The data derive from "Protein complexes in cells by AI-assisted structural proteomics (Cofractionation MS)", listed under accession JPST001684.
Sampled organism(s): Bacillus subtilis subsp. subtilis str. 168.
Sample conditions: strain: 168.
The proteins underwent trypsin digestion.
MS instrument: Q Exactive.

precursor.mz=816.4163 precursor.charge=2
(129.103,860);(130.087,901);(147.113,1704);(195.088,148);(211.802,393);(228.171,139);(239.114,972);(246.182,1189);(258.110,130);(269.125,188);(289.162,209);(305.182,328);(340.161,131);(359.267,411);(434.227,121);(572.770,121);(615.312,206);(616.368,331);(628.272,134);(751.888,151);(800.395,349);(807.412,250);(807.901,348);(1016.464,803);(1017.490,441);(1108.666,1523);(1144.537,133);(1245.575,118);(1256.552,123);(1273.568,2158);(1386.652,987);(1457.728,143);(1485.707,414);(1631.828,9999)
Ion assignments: y1 at 147.113, y2 at 246.182, y3 at 359.267, y5 at 616.368, y13++ at 751.888, b5 at 615.312, b7 at 800.395, b9 at 1016.464, b10 at 1144.537, b10++ at 572.770, b11 at 1273.568, b12 at 1386.652, b13 at 1485.707, y1-H2O at 129.103, y1-NH3 at 130.087, y2-H2O at 228.171, b2-NH3 at 269.125, b11-NH3 at 1256.552, a11 at 1245.575, a13 at 1457.728, precursor-H2O++ at 807.412, precursor-NH3++ at 807.901, precursor at 1631.828, internal QE at 258.110
Best match: ERLSEGQTDQELVK
Probability correct: 99%
Modifications: none | Formula: C67H114N20O27 | Monoisotopic mass: 1630.8162 Da | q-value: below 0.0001 | Protein: Transcription-repair-coupling factor (mfd, P37474) | Residues: 272-285 | Order not fixed by the main ion series: R2-E5, G6-Q7, T8-D9